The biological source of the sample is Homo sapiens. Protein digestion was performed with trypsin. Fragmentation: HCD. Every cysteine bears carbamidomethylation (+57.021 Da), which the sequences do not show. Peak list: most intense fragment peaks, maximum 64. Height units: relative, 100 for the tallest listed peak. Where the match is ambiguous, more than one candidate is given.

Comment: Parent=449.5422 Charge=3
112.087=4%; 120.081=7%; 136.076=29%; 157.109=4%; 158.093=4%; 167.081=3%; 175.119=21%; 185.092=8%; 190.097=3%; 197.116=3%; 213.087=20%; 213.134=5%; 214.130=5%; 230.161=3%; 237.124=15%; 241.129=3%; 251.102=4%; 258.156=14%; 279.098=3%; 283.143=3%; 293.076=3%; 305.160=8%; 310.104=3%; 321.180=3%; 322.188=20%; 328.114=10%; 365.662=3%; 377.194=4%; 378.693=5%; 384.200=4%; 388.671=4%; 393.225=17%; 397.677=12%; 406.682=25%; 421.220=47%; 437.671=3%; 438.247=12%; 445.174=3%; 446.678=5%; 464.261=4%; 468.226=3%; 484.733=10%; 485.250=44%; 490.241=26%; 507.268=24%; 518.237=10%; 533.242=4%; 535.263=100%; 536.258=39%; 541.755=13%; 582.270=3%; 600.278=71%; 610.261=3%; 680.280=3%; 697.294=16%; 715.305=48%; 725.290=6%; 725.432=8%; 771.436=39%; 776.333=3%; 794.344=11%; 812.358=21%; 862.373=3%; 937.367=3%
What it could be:
#1 RTYNPDDYFR: 0.99
Modified residues: none
Calculated mass: 1345.6051 Da
Mass error: -0.3 ppm
Backbone bonds with an ion: 8 of 9
From protein: Synaptotagmin-17 (SYT17, Q9BSW7)
Position in protein: 146-155
Observed mass: 1345.605 Da
Labelled peaks: b4 (535.263) | y4 (600.278) | y5 (715.305) | b3 (421.220) | y3 (485.250) | imm Y (136.076) | y6++ (406.682) | a4 (507.268) | y1 (175.119) | y6 (812.358) | int PD (213.087) | y2 (322.188) | a3 (393.225) | y5-H2O (697.294) | b2 (258.156) | y6-H2O++ (397.677) | y6-H2O (794.344) | int PDD (328.114) | b4-NH3 (518.237) | y2-NH3 (305.160) | int PD-CO (185.092) | imm F (120.081) | imm R-NH3 (112.087) | int DY-CO (251.102) | y1-NH3 (158.093) | y1-H2O (157.109) | a2 (230.161) | b7 (862.373) | b2-NH3 (241.129) | y3-NH3 (468.226) | b6-NH3++ (365.662) | y4-H2O (582.270) | int DY (279.098)